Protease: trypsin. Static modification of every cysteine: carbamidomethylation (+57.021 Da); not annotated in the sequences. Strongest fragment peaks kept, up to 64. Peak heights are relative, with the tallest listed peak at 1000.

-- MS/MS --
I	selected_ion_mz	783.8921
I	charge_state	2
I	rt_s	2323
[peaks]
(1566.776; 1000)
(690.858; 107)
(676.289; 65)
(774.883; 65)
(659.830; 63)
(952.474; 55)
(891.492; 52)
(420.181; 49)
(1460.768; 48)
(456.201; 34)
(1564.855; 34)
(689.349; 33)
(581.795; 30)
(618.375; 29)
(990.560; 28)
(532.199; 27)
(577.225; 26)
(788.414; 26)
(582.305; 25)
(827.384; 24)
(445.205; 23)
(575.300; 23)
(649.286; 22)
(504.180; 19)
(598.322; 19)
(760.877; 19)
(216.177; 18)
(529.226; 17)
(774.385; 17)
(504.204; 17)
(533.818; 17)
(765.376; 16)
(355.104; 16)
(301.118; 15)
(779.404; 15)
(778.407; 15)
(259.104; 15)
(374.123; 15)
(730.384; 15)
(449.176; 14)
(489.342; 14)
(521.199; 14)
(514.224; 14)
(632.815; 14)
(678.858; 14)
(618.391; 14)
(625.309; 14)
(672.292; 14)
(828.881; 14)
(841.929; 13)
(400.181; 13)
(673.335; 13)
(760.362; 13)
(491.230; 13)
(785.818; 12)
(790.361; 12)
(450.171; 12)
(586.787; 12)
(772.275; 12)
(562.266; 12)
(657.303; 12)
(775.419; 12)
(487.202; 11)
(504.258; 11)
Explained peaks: 489.342 y4, 618.375 y5, 778.407 y6, 891.492 y7, 990.560 y8, 690.858 y11^2, 577.225 b5, 676.289 b6, 774.883 p-H2O^2, 1566.776 p
Rank 1: GENFEVLCETIKK - very strong, 99%
Molecular formula: C68H111N17O23S | Calculated mass: 1565.7759 Da | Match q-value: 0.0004 | Observed mass: 1565.770 Da | Order taken from the database: G1-E2, N3-E5, T10-K13